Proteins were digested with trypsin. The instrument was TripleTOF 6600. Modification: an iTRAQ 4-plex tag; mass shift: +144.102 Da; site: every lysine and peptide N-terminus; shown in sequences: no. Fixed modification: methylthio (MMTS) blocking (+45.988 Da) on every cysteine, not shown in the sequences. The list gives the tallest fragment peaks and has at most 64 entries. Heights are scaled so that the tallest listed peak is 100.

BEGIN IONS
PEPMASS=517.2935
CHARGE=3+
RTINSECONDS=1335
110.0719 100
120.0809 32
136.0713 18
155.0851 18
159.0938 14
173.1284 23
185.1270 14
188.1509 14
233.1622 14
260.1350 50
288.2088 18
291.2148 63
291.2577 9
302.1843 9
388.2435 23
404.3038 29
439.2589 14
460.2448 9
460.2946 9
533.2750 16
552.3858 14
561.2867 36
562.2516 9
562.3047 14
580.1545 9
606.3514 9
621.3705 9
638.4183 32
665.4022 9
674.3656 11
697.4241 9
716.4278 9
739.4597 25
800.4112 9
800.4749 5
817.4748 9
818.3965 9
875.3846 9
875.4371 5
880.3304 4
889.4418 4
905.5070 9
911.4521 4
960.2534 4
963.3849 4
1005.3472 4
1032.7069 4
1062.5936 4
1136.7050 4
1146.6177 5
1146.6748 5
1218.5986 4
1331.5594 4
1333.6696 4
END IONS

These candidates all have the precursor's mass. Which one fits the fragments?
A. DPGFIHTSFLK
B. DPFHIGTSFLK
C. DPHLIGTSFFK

A; DPGFIHTSFLK. b and y ions matched to peaks: 7 for A, 5 for B and 2 for C.

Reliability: 99%
Ion assignments: 291.2148 (y1), 404.3038 (y2), 638.4183 (y4), 739.4597 (y5), 1136.7050 (y8), 260.1350 (b1), 561.2867 (b4), 674.3656 (b5), 1146.6177 (b9), 621.3705 (y4-NH3), 155.0851 (int. PG), 110.0719 (imm(H)), 120.0809 (imm(F))